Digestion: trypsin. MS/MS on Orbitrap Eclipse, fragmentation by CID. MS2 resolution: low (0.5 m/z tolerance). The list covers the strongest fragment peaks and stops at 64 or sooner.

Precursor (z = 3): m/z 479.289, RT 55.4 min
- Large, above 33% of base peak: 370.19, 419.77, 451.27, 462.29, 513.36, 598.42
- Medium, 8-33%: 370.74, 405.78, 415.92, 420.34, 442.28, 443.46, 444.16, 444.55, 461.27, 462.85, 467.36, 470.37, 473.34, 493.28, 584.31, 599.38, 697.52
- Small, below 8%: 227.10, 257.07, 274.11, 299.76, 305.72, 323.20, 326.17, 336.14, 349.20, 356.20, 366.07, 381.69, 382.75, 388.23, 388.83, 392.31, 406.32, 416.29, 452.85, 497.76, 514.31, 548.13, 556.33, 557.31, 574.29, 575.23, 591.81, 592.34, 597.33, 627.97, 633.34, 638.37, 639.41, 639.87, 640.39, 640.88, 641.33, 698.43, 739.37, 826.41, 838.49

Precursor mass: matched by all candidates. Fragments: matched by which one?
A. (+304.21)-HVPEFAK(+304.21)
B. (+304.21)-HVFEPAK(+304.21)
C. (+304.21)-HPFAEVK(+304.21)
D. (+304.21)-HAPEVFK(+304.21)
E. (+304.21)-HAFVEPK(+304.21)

Final answer: D, (+304.21)-HAPEVFK(+304.21).

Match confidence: high
Fragment matches: 419.77 [b5^2+] | 598.42 [y2] | 462.29 [y5^2+] | 451.27 [y1] | 513.36 [b2] | 370.19 [b4^2+] | 473.34 [p-18^3+] | 493.28 [b6^2+] | 697.52 [y3] | 442.28 [b1] | 599.38 [y2 M+1] | 514.31 [b2 M+1] | 698.43 [y3 M+1] | 739.37 [b4] | 838.49 [b5] | 592.34 [b3-18]